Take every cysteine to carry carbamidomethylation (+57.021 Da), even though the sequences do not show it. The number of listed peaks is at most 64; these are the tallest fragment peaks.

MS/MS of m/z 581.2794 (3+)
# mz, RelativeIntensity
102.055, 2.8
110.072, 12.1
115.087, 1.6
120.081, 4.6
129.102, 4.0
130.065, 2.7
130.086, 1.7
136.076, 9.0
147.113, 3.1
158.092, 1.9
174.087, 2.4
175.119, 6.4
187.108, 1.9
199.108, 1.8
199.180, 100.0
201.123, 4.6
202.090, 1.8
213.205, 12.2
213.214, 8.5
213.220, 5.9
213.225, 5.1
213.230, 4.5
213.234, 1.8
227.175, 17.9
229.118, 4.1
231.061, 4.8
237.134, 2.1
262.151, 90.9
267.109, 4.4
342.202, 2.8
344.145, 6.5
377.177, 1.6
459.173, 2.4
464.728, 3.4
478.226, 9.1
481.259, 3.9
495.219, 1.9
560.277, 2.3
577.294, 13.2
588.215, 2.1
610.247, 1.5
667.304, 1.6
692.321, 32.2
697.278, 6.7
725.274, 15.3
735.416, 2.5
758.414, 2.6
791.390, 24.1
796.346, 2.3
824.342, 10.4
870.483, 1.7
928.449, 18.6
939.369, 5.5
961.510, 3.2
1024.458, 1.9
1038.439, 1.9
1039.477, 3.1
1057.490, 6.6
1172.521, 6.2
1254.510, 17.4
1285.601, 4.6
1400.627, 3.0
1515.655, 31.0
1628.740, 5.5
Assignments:
175.119: y(1)
262.151: y(2)
377.177: y(3)
478.226: y(4)
577.294: y(5)
692.321: y(6)
791.390: y(7)
928.449: y(8)
464.728: y(8)^2+
1057.490: y(9)
1172.521: y(10)
1285.601: y(11)
1400.627: y(12)
1515.655: y(13)
1628.740: y(14)
227.175: b(2)
342.202: b(3)
158.092: y(1)-17
1039.477: y(9)-18
199.180: a(2)
201.123: internal VT
229.118: internal ID
231.061: internal DD
237.134: internal HV
267.109: internal EH
344.145: internal IDD
459.173: internal DDLD
495.219: internal LDEH
102.055: immonium E
110.072: immonium H
Proposed sequence: LIDDLDEHVDVTDSR 99%
Modifications: none
Elemental formula: C72H116N20O30
Mass error: -0.1 ppm
Matched intensity: 73%
Precursor neutral mass: 1740.816 Da
Stretches of unproven order: none

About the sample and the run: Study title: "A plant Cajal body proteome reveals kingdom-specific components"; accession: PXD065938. The biological source of the sample is Nicotiana benthamiana. Experimental condition: material: leaf; extract: streptavidin-enriched biotinylated proteins; treatment: biotin labelling; method: Q Exactive HF, top7; pooled peak list. Cleaved with trypsin. These are deconvoluted peaks, so an ion of higher charge, the precursor included, can appear at its 1+ m/z.